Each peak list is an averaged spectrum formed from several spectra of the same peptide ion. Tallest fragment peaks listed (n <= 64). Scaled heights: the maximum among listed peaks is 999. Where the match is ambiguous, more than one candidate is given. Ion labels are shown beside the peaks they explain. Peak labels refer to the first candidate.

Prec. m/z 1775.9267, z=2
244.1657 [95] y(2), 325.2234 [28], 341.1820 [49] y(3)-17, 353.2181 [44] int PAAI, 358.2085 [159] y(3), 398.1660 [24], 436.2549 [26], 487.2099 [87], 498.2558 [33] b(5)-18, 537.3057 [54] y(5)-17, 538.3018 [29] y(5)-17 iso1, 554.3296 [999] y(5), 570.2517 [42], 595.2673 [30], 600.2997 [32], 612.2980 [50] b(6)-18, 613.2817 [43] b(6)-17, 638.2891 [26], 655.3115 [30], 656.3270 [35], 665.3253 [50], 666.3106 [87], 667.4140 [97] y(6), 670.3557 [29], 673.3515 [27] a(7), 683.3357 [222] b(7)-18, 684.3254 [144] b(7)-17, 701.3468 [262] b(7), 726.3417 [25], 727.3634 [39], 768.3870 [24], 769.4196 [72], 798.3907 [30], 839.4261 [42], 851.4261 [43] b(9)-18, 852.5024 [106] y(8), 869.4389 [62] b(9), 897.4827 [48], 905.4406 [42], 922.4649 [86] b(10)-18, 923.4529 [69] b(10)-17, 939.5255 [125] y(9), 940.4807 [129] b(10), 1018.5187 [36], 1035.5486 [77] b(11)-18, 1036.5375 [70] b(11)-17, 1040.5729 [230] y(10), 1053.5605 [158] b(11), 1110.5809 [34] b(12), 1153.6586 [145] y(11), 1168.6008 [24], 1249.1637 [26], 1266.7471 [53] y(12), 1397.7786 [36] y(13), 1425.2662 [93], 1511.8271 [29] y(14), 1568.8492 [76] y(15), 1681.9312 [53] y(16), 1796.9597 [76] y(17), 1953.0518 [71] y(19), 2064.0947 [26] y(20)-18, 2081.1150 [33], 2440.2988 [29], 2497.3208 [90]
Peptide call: TIATENAPAAIGPYVQ[Deamidated]GVDLGNMIITSGQIPVNPK [0.99]
Explained intensity: 78%; Cleavages seen: 20 of 34; Protein match: 2-iminobutanoate/2-iminopropanoate deaminase (ridA, P0AF93); Protein positions: 4-38; Order not shown by the fragments: T1-A7, P8-A9, P13-Q16, G17-V18, G28-Q29, P31-V32, P34-K35

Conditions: Sample source (organism): Escherichia coli. Fragmentation method: HCD.